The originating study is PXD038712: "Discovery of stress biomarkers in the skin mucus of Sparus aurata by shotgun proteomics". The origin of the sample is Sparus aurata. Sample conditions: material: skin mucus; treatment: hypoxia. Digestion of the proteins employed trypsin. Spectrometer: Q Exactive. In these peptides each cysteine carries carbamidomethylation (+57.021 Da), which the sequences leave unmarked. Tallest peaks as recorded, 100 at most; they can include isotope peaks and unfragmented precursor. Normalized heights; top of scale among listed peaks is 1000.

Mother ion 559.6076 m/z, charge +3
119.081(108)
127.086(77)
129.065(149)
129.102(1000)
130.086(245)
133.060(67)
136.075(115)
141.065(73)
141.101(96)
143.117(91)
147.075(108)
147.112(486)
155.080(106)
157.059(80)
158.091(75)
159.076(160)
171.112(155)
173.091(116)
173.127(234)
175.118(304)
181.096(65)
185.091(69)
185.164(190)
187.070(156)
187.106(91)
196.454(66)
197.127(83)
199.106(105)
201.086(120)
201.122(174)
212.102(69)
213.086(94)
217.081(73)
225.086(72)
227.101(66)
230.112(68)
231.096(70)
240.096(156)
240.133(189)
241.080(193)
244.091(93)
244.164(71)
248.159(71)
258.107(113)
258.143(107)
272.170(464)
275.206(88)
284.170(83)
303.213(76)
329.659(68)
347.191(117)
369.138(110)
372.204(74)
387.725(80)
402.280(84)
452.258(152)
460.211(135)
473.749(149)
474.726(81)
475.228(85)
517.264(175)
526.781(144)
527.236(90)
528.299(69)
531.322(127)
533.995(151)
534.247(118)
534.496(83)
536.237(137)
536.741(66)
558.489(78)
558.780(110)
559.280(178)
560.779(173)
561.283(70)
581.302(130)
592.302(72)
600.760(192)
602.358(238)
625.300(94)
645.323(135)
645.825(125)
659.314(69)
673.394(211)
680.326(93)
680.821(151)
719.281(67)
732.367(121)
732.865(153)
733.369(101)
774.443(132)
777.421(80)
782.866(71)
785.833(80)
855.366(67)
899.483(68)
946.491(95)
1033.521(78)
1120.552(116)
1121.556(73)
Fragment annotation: 143.117 -> a2+; 158.091 -> y1-NH3+; 171.112 -> b2+; 175.118 -> y1+; 303.213 -> y2+; 387.725 -> y7++; 402.280 -> y3+; 473.749 -> y9++; 517.264 -> y10++; 531.322 -> y4+; 602.358 -> y5+; 625.300 -> y12++; 673.394 -> y6+; 680.326 -> y13-H2O++; 680.821 -> y13-NH3++; 774.443 -> y7+; 946.491 -> y9+; 1033.521 -> y10+; 1120.552 -> y11+; 1121.556 -> y11+ M+1
Peptide call: LGEQESSGDTAAEVKR (prob. 99%)
Molecular formula: C67H113N21O29
Precursor error: -0.2 ppm
Backbone bonds with an ion: 12 of 15